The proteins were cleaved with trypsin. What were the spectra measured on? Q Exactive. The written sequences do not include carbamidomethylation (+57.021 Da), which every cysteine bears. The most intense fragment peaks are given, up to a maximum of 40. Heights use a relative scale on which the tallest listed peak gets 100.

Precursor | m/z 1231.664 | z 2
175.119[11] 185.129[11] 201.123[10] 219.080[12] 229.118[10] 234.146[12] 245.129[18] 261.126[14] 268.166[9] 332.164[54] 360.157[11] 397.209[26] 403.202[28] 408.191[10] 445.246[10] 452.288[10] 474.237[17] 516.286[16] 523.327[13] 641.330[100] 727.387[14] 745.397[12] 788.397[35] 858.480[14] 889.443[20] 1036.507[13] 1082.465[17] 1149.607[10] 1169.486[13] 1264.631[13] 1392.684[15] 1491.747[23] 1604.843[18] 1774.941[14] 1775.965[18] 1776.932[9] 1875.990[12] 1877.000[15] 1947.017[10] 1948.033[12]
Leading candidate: IAM(ox)LAATGLIVQDLFTFPFYSK
Certainty: 0.99
Lower-ranked matches: nothing close
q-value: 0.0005 | Precursor neutral mass: 2461.313 Da
Labelled peaks: 234.146 -> y2 | 397.209 -> y3 | 641.330 -> y5 | 788.397 -> y6 | 889.443 -> y7 | 1036.507 -> y8 | 1149.607 -> y9 | 1264.631 -> y10 | 1392.684 -> y11 | 1491.747 -> y12 | 1604.843 -> y13 | 1774.941 -> y15 | 1875.990 -> y16 | 1947.017 -> y17 | 185.129 -> b2 | 332.164 -> b3 | 445.246 -> b4 | 516.286 -> b5 | 745.397 -> b8 | 858.480 -> b9 | 268.166 -> b3-64 | 452.288 -> b5-64 | 523.327 -> b6-64 | 727.387 -> b8-18 | 201.123 -> internal DL-28 | 219.080 -> internal AM(ox) | 229.118 -> internal DL | 245.129 -> internal FP | 261.126 -> internal M(ox)L | 403.202 -> internal AM(ox)LA | 408.191 -> internal PFY | 1877.000 -> y16+i | 1948.033 -> y17+i